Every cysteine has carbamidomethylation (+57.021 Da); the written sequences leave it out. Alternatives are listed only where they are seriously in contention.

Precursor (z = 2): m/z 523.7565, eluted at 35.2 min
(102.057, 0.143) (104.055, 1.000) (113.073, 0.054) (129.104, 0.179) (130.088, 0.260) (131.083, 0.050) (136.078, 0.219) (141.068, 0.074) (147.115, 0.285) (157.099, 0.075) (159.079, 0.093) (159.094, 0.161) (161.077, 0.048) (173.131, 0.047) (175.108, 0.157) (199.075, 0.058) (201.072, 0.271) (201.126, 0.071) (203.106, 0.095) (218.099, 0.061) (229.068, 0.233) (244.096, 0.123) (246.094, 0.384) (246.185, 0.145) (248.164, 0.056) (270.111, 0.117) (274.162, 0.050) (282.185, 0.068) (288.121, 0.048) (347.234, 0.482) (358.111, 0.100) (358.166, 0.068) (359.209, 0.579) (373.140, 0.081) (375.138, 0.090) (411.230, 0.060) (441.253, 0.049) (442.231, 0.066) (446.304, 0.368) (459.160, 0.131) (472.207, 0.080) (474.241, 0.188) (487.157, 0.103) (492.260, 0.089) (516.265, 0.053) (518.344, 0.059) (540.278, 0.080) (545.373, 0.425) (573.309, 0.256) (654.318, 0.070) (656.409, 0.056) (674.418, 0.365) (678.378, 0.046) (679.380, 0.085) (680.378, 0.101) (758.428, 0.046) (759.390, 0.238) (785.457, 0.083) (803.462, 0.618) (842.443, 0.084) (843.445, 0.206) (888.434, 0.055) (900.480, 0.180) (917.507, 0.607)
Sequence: ASEWVDPSR - very high, 98%
Calculated mass: 1045.4829 Da; Precursor error: +14.9 ppm; Matched intensity: 18%; Backbone bonds with an ion: 5 of 8; Source protein: Anaerobic ribonucleoside-triphosphate reductase (nrdD, A0A291BWD3); Position in protein: 158-166; Measured neutral mass: 1045.498 Da; Order not fixed by the main ion series: A1-S2, P7-R9
Marked peaks: 359.209 is y3; 573.309 is y5; 759.390 is y6; 474.241 is y4; 159.094 is imm W; 102.057 is imm E; 270.111 is b3-H2O; 159.079 is b2; 141.068 is b2-H2O; 888.434 is y7; 131.083 is a2; 288.121 is b3

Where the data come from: Digestion: trypsin. Fragmentation: HCD; instrument: Q Exactive HF-X.